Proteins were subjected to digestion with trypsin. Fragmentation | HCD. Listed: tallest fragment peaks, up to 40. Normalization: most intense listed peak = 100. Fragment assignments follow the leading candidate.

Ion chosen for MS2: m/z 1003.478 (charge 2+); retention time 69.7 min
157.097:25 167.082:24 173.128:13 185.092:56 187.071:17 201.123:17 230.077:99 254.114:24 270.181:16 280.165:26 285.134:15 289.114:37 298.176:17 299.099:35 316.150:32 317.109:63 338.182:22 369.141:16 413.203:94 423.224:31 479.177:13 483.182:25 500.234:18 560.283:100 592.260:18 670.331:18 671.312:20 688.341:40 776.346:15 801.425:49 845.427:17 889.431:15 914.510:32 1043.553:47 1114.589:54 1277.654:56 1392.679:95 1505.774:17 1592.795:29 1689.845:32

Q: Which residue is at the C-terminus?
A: K (lysine).

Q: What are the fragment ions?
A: 560.283: y4, 230.077: b2, 1392.679: y11, 413.203: int PSID, 317.109: b3, 185.092: int SP, 1277.654: y10, 1114.589: y9, 801.425: y6, 1043.553: y8, 688.341: y5, 289.114: a3, 299.099: b3-H2O, 316.150: int SID, 1689.845: y14, 914.510: y7, 423.224: y3, 1592.795: y13, 280.165: int PSI-H2O, 157.097: int SP-CO, 483.182: b5-H2O, 167.082: int SP-H2O, 671.312: y5-NH3, 670.331: y5-H2O, 298.176: int PSI, 201.123: int SI, 1505.774: y12, 845.427: y14^2+, 285.134: int HF, 479.177: int DYAE, 173.128: int SI-CO

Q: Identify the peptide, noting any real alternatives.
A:
* (carb)-ADSPSIDYAELLQHFEK: secure

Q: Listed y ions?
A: y3, y4, y5, y6, y7, y8, y9, y10, y11, y12, y13 and y14.

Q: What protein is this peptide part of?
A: Protein VAC14 homolog (VAC14, Q08AM6), residues 741 to 757.

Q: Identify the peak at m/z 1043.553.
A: m/z 1043.553 is due to y8, that is, the last 8 residues (ELLQHFEK), charge 1+.

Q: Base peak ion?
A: m/z 560.283 is y4: the last 4 residues (HFEK), charge 1+.